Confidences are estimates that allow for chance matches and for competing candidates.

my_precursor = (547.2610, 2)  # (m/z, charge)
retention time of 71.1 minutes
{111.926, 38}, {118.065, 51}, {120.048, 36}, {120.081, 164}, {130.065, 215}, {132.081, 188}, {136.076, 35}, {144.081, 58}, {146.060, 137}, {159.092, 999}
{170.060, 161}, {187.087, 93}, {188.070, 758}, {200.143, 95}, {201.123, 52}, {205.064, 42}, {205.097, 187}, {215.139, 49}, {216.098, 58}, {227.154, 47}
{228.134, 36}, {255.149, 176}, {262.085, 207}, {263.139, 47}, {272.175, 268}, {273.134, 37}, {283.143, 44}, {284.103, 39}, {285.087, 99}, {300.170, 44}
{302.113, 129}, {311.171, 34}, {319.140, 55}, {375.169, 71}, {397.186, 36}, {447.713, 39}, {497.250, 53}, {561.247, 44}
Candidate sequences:
#1 WLGGM(ox)LTNW | 0.85
#2 something unlisted | 0.15
Molecular formula: C51H72N12O13S
Cleavages seen: 4 of 8
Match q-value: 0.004
Observed mass: 1092.507 Da
Specificity: one end was not made by the enzyme
Stretches of unproven order: W1-L2, G3-M5, L6-T7
Interpreted peaks: [(159.092, "imm. W"), (187.087, "y1-H2O"), (205.097, "y1"), (228.134, "LGG internal"), (262.085, "GGM(ox) internal"), (272.175, "a2"), (300.170, "b2"), (302.113, "y2-NH3"), (319.140, "y2"), (375.169, "LGGM(ox) internal"), (497.250, "b5-CH4SO"), (561.247, "b5")]

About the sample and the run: The biological material was derived from Synechococcus elongatus PCC 7942 = FACHB-805. Sample details: strain: PCC 7942; material: isolated thylakoid membranes; genotype: wild type; medium: BG11; treatment: growth light (40 µmol photons m-2 s-1); time: 14 days. The proteins were cleaved with trypsin. Acquired on Q Exactive.